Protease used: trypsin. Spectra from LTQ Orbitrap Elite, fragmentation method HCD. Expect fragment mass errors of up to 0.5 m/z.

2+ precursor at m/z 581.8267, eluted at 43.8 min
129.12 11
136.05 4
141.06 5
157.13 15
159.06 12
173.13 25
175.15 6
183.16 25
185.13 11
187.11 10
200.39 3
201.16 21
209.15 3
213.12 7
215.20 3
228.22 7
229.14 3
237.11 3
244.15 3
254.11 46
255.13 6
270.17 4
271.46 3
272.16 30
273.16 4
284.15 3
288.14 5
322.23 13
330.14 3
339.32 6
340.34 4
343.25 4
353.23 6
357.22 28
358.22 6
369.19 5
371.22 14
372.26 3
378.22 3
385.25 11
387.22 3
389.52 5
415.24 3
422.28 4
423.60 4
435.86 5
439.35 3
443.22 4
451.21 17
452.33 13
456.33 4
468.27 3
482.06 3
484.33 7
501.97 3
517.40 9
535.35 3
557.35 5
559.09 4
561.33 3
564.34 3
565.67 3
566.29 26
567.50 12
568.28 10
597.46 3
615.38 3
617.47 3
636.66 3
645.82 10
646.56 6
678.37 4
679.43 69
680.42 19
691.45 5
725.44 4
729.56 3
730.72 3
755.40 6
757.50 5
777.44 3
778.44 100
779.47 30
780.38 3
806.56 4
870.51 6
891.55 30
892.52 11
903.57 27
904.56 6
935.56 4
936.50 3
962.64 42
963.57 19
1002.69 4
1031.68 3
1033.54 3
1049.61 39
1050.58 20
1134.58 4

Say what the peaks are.
- y1, 175.15
- y2, 322.23
- y3, 451.21
- y4, 566.29
- y5, 679.43
- y6, 778.44
- y7, 891.55
- y8, 962.64
- y9, 1049.61
- b2, 201.16
- b3, 272.16
- b4, 385.25
- b5, 484.33
- b6, 597.46
- y1-H2O, 157.13
- y9-H2O, 1031.68
- b2-H2O, 183.16
- b3-H2O, 254.11
- a2, 173.13
- a3, 244.15
- a4, 357.22
- a5, 456.33
- y5 isotope, 680.42
- y6 isotope, 779.47
- y7 isotope, 892.52
- y8 isotope, 963.57
- y9 isotope, 1050.58

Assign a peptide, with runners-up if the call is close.
  ISAIVLDEFR (confident)

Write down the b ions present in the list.
b2, b3, b4, b5 and b6.

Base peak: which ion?
The signal at m/z 778.44 corresponds to y6, namely the last 6 residues (VLDEFR), charge 1+.

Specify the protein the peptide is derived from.
Ribosome biogenesis GTPase A (Ccel_0716, B8I7T8, Ruminiclostridium cellulolyticum), residues 262 to 271.

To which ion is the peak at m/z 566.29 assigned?
For m/z 566.29, the assignment is y4: the last 4 residues (DEFR), charge 1+.